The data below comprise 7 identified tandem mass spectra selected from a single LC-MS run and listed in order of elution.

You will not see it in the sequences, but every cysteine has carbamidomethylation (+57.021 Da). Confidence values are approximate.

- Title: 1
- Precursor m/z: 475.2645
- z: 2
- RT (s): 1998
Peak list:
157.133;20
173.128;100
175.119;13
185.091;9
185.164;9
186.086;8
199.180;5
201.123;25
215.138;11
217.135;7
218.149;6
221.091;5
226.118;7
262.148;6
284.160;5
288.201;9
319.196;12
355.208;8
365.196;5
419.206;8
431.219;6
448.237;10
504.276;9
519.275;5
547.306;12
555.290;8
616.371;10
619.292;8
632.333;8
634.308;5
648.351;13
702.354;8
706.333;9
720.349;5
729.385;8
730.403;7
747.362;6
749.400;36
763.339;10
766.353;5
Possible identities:
* SLTTVETAK, probability 0.95
Mods: none
Fragment assignments:
y2: 218.15
y3: 319.20
y4: 448.24
y5: 547.31
y6: 648.35
y7: 749.40
b2: 201.12
b3-H2O: 284.16
a2: 173.13
LT internal: 215.14

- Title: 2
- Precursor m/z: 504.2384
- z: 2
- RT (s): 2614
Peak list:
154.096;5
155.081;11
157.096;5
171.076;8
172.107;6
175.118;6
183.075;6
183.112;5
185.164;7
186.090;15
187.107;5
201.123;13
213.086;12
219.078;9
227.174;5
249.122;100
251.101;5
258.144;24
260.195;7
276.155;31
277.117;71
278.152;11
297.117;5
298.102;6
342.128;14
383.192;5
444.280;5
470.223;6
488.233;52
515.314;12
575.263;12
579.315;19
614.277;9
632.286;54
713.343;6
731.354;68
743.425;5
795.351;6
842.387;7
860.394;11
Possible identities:
* FEVGSPDEK, probability 0.99
Mods: none
Fragment assignments:
y2: 276.16
y4: 488.23
y5: 575.26
y6: 632.29
y7: 731.35
y8: 860.39
b2: 277.12
y2-H2O: 258.14
y4-H2O: 470.22
y6-H2O: 614.28
y7-H2O: 713.34
y8-H2O: 842.39
a2: 249.12
VG internal: 157.10
PD internal: 213.09
PDE internal: 342.13

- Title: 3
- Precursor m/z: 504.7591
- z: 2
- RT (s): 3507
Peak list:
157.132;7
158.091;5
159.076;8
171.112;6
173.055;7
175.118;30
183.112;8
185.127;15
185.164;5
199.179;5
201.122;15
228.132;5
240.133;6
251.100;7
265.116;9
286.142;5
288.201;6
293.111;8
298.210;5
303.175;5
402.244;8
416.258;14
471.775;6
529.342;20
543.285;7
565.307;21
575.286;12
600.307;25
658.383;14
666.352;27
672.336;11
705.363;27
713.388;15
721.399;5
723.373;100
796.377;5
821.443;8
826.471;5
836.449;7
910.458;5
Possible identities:
* GDIGTYNLR, probability 0.99
Mods: none
Fragment assignments:
y1: 175.12
y2: 288.20
y3: 402.24
y4: 565.31
y5: 666.35
y6: 723.37
y7: 836.45
b2: 173.06
y1-NH3: 158.09
y6-H2O: 705.36
GT internal: 159.08
IG internal: 171.11
NL internal: 228.13
TY internal: 265.12

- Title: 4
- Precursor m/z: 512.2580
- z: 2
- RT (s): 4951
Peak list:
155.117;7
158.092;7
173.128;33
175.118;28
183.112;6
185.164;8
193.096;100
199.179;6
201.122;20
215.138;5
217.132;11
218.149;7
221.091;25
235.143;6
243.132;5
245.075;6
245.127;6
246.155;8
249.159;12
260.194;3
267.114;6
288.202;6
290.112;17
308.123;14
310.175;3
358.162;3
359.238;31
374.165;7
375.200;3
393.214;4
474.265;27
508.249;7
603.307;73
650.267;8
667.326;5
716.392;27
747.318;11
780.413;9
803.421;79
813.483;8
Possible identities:
* GYSIEDLAR, probability 0.99
Mods: none
Fragment assignments:
y1: 175.12
y2: 246.16
y3: 359.24
y4: 474.27
y5: 603.31
y6: 716.39
y7: 803.42
b2: 221.09
b3: 308.12
y1-NH3: 158.09
y7-H2O++: 393.21
b3-H2O: 290.11
a2: 193.10
SI-CO internal: 173.13
SI-H2O internal: 183.11
SI internal: 201.12
IE-CO internal: 215.14
IE internal: 243.13
ED internal: 245.08
IED internal: 358.16

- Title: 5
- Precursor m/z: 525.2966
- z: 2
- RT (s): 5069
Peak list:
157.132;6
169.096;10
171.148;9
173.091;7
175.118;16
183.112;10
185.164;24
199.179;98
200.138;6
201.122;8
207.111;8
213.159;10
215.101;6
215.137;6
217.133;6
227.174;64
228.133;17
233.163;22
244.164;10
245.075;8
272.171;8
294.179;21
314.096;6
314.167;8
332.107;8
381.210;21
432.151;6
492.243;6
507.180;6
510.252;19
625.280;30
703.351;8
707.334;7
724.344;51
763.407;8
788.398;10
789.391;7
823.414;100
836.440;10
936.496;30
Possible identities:
* ILVVDESFK, probability 0.99
Mods: none
Fragment assignments:
y2: 294.18
y3: 381.21
y4: 510.25
y5: 625.28
y6: 724.34
y7: 823.41
y8: 936.50
b2: 227.17
y4-H2O: 492.24
a2: 199.18
LV-CO internal: 185.16
LV internal: 213.16
VD internal: 215.10
DE internal: 245.08
DES-H2O internal: 314.10
VVD internal: 314.17
DES internal: 332.11

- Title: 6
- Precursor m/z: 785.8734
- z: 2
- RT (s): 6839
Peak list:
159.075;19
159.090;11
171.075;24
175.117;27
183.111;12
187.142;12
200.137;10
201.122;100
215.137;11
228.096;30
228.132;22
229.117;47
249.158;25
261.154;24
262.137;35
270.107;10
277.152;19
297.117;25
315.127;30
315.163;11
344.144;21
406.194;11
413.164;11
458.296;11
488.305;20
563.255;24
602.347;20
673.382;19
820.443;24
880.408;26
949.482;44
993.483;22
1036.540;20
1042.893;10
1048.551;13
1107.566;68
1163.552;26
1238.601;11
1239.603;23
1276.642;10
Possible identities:
* GSTSMGTEFANLIDK, probability 0.99
Mods: none
Fragment assignments:
y2: 262.14
y4: 488.31
y5: 602.35
y6: 673.38
y7: 820.44
y8: 949.48
y10: 1107.57
y11: 1238.60
b3-H2O: 228.10
b4-H2O: 315.13

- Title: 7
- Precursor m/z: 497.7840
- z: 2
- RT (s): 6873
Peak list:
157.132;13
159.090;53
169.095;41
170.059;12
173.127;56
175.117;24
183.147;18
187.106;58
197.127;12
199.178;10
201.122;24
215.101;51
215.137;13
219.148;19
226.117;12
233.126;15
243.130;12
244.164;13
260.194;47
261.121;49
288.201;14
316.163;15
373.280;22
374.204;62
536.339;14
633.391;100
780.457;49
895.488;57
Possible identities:
* VDFPYLLK, probability 0.98
Mods: none
Fragment assignments:
y2: 260.19
y3: 373.28
y4: 536.34
y5: 633.39
y6: 780.46
y7: 895.49
b2: 215.10
a2: 187.11
PY-CO internal: 233.13
PY internal: 261.12
PYL internal: 374.20

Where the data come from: Proteolysis was carried out with trypsin. The instrument was Q Exactive.